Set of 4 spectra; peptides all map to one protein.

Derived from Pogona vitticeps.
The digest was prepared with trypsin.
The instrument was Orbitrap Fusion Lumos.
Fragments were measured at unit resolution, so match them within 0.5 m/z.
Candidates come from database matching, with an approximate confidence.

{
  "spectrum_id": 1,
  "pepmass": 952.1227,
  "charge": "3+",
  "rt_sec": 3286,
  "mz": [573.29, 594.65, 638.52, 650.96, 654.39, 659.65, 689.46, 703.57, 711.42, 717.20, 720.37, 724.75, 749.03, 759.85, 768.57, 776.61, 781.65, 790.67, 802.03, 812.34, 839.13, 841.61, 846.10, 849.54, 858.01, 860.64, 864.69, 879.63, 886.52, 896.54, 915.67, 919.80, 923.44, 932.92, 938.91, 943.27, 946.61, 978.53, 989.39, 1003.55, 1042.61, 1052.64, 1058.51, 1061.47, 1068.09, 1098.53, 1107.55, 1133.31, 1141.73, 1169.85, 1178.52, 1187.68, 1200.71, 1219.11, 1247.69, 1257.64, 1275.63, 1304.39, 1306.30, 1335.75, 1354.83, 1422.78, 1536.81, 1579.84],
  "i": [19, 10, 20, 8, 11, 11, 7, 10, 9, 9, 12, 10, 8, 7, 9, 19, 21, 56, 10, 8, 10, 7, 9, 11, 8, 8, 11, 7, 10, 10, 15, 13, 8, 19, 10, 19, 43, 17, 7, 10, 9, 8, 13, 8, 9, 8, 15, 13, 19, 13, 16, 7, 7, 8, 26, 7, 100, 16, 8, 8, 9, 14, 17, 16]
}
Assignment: PFGNTHNKYKMNFPAEEEFPDLTK [0.99]
Fragment assignments:
mz,ion
573.29,y5
720.37,y6 +F
849.54,y7 +E
978.53,y8 +E
1107.55,y9 +E
1178.52,y10 +A
1275.63,y11 +P
638.52,y11++
1422.78,y12 +F
1536.81,y13 +N
1169.85,y19++
654.39,b6
896.54,b8 +NK
1187.68,b10 +YK
594.65,b10++
717.20,b12++ +MN
1579.84,b13 +F
790.67,b13++
839.13,b14++ +P
938.91,b16++ +AE
1003.55,b17++ +E
1068.09,b18++ +E
1141.73,b19++ +F
1247.69,b21++ +PD
1304.39,b22++ +L
1354.83,b23++ +T
1257.64,y11-H2O
759.85,y13-H2O++
1042.61,b9-NH3
781.65,b13-H2O++

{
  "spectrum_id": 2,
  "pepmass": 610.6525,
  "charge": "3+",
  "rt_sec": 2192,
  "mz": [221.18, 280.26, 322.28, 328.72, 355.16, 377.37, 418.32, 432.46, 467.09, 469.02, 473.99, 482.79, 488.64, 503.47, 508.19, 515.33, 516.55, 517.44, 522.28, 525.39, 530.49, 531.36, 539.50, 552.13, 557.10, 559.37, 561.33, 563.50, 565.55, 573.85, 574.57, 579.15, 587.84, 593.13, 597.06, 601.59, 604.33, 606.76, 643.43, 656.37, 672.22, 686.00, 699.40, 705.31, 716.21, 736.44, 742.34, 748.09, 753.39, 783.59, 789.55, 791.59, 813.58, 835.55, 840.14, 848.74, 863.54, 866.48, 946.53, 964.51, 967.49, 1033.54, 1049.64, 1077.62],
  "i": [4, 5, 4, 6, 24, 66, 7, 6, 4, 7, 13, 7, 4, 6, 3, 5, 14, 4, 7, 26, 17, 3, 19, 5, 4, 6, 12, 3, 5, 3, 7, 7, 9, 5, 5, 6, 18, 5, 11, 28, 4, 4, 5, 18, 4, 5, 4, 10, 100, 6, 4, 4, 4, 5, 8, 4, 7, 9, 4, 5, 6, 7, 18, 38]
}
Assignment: TGRSIKGYTLPPHC[+57.0215]SR [0.99]
Fragment assignments:
mz,ion
559.37,y4
656.37,y5 +P
328.72,y5++
753.39,y6 +P
377.37,y6++
866.48,y7 +L
967.49,y8 +T
515.33,b5
643.43,b6 +K
863.54,b8 +GY
432.46,b8++
964.51,b9 +T
482.79,b9++
1077.62,b10 +L
539.50,b10++
587.84,b11++ +P
705.31,b13++ +PH
946.53,b9-H2O
473.99,b9-H2O++
530.49,b10-H2O++
1049.64,a10

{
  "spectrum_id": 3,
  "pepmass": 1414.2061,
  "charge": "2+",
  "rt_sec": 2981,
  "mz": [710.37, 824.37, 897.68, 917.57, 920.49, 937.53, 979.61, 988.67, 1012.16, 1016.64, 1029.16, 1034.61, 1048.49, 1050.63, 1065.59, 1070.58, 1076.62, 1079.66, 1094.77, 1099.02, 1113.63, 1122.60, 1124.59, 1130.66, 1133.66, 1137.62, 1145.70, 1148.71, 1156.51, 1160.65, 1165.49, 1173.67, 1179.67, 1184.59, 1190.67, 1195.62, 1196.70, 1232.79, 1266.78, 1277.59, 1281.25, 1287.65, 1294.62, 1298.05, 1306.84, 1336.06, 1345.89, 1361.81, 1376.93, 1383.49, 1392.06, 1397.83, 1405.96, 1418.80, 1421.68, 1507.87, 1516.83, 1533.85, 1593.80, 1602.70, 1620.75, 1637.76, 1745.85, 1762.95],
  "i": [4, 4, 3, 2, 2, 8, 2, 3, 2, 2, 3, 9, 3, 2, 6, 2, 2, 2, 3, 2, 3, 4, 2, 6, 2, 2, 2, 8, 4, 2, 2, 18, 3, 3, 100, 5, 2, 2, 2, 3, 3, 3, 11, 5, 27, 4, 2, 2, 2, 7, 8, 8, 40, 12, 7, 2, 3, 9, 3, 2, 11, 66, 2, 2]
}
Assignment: TDLNHENLKGGDDLDPNYVLSSRVR [0.99]
Fragment assignments:
mz,ion
979.61,y8
1190.67,y10 +PN
1418.80,y12 +LD
1533.85,y13 +D
1762.95,y16 +GGD
710.37,b6
824.37,b7 +N
937.53,b8 +L
1065.59,b9 +K
1122.60,b10 +G
1179.67,b11 +G
1294.62,b12 +D
1637.76,b15 +DLD
1076.62,y9-NH3
1173.67,y10-NH3
1287.65,y11-H2O
1516.83,y13-NH3
1745.85,y16-NH3
920.49,b8-NH3
1048.49,b9-NH3
1277.59,b12-NH3
1620.75,b15-NH3

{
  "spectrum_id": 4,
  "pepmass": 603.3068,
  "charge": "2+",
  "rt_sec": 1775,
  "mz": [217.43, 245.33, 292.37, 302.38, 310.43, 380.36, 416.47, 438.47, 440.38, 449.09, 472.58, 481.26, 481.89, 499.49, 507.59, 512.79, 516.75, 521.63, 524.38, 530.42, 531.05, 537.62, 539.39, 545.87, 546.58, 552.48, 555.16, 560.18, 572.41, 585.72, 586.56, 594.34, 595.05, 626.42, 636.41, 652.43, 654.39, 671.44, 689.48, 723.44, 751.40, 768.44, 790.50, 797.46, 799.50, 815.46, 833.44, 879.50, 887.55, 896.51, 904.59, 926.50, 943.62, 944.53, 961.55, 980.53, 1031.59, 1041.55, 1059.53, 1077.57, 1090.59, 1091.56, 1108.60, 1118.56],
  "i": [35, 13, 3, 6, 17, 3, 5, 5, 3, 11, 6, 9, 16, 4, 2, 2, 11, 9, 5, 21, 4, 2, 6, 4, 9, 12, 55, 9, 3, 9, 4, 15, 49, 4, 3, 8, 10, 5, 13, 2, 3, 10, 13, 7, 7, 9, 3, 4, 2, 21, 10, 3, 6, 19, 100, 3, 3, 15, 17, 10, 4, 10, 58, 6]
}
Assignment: PFGNTHNKYK [0.99]
Fragment assignments:
mz,ion
310.43,y2 +YK
438.47,y3 +K
552.48,y4 +N
689.48,y5 +H
790.50,y6 +T
904.59,y7 +N
961.55,y8 +G
481.26,y8++
1108.60,y9 +F
555.16,y9++
245.33,b2 +PF
302.38,b3 +G
654.39,b6 +NTH
768.44,b7 +N
896.51,b8 +K
1059.53,b9 +Y
530.42,b9++
671.44,y5-H2O
887.55,y7-NH3
943.62,y8-H2O
944.53,y8-NH3
1090.59,y9-H2O
1091.56,y9-NH3
636.41,b6-H2O
751.40,b7-NH3
879.50,b8-NH3
1041.55,b9-H2O
626.42,a6
1031.59,a9
594.34,parent-H2O++

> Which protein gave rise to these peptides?
Creatine kinase M-type (CKM, A0A6J0T6F6).

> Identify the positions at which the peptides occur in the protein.
PFGNTHNKYK (2-11), PFGNTHNKYKMNFPAEEEFPDLTK (2-25), TDLNHENLKGGDDLDPNYVLSSRVR (108-132), TGRSIKGYTLPPHCSR (133-148).

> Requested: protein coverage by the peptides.
65 of 381 residues (17%).